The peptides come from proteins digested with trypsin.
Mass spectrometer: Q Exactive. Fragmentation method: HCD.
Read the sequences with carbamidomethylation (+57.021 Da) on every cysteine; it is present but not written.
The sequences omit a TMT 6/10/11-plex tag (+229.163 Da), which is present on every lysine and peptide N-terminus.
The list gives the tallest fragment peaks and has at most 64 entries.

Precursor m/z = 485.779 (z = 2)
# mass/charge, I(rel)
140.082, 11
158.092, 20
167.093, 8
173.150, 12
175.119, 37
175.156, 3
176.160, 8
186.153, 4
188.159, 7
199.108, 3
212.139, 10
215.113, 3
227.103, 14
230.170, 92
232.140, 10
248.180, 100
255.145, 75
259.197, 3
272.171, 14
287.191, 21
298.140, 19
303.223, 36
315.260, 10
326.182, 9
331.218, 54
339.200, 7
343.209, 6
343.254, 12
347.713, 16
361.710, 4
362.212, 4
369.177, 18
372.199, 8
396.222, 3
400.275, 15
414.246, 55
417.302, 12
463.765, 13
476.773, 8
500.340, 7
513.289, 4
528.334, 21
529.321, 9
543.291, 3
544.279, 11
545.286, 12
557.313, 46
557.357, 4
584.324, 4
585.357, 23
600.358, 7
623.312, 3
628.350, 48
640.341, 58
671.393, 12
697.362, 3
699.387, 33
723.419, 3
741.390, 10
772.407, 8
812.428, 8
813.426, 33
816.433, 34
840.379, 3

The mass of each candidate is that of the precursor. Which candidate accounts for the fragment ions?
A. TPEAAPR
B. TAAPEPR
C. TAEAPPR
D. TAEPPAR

Candidate A.

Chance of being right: 99%
Ion assignments: 175.119 is y1; 272.171 is y2; 343.209 is y3; 414.246 is y4; 543.291 is y5; 640.341 is y6; 331.218 is b1; 557.313 is b3; 628.350 is b4; 699.387 is b5; 158.092 is y1-17; 255.145 is y2-17; 326.182 is y3-17; 623.312 is y6-17; 303.223 is a1; 400.275 is a2; 529.321 is a3; 600.358 is a4; 671.393 is a5; 476.773 is parent-18^2; 199.108 is int PE-28; 227.103 is int PE; 298.140 is int PEA; 369.177 is int PEAA; 230.170 is tag ion